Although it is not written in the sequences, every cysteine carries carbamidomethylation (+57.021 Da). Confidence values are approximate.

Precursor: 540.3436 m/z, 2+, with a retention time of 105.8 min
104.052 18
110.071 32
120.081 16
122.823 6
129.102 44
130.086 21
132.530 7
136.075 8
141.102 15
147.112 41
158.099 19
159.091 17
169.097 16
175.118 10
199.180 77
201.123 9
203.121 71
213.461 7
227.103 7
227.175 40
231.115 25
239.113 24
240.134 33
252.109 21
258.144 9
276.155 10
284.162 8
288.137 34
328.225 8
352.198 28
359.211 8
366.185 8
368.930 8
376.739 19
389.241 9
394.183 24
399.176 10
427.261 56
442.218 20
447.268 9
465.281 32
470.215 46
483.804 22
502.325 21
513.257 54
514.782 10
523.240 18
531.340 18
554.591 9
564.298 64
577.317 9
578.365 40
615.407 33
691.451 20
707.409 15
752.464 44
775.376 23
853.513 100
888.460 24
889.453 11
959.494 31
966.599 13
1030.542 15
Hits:
#1 LLTHLLLEK: near certain, 99%
PTMs: none; Chemical formula: C51H90N12O13; Theoretical neutral mass: 1078.6750 Da; Share of listed intensity explained: 51%; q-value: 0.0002; Source protein: Retinol dehydrogenase 11 (RDH11, Q8TC12); Organism: Homo sapiens; Neutral mass: 1078.673 Da; Peptide ends: one end was not made by the enzyme; Order taken from the database: none
Peak labels: imm. H at 110.071 | y1-H2O at 129.102 | y1-NH3 at 130.086 | y1 at 147.112 | a2 at 199.180 | b2 at 227.175 | TH internal at 239.113 | y2-H2O at 258.144 | y2 at 276.155 | b3 at 328.225 | LTH internal at 352.198 | y6++ at 376.739 | y3 at 389.241 | y7++ at 427.261 | b4-H2O at 447.268 | b4 at 465.281 | y8++ at 483.804 | y4 at 502.325 | parent-H2O++ at 531.340 | b5 at 578.365 | y5 at 615.407 | b6 at 691.451 | y6 at 752.464 | y7 at 853.513 | y8 at 966.599

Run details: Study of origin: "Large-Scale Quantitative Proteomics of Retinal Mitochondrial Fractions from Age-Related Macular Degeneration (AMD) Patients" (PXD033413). The biological source of the sample is Homo sapiens. Conditions of this sample: material: retinal pigment epithelium, organelle-enriched fraction; clinical group: early AMD (Minnesota Grading System stage 2). Protein digestion was performed with trypsin. Acquisition instrument: Orbitrap Fusion Lumos.